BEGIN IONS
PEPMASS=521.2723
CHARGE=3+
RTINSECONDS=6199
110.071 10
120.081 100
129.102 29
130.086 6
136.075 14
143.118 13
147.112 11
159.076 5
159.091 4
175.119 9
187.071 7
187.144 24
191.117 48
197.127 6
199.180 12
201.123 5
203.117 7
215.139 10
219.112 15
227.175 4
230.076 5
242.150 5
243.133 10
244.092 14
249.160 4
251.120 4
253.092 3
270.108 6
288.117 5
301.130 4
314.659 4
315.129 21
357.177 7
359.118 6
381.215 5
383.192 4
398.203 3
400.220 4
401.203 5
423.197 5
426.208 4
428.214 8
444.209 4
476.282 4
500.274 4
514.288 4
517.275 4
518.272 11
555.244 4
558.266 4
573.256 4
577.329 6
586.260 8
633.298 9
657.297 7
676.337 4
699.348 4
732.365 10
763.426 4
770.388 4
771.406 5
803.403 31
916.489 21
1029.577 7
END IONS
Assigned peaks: H immonium = 110.071; F immonium = 120.081; y1-H2O = 129.102; y1-NH3 = 130.086; Y immonium = 136.075; y1 = 147.112; int. AD-CO = 159.076; int. AD = 187.071; a2 = 191.117; int. LI-CO = 199.180; y2-NH3 = 201.123; b2 = 219.112; int. LI = 227.175; int. QL = 242.150; int. DQ = 244.092; int. DH = 253.092; int. HY = 301.130; int. ADQ = 315.129; int. DQL = 357.177; y3 = 381.215; int. AVDH = 423.197; int. ADQL = 428.214; y4 = 518.272; y5 = 633.298; b13-H2O²⁺ = 699.348; y6 = 732.365; y7 = 803.403; y8 = 916.489; y9 = 1029.577
Best match: AFADQLIAVDHYAK [confident]
Modified residues: none | Molecular formula: C72H108N18O21 | Theoretical neutral mass: 1560.7936 Da | Matched intensity: 68% | Cleavages seen: 9 of 13 | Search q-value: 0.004 | From protein: Spectrin alpha chain, non-erythrocytic 1 (Sptan1, P16546) | Protein positions: 1506-1519 | Organism: Mus musculus | Termini: one end was not made by the enzyme

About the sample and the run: The analysed material came from Mus musculus. The sample: genotype: wild type. Peptides were produced with trypsin as the protease. MS instrument: Q Exactive Plus | fragmentation: HCD.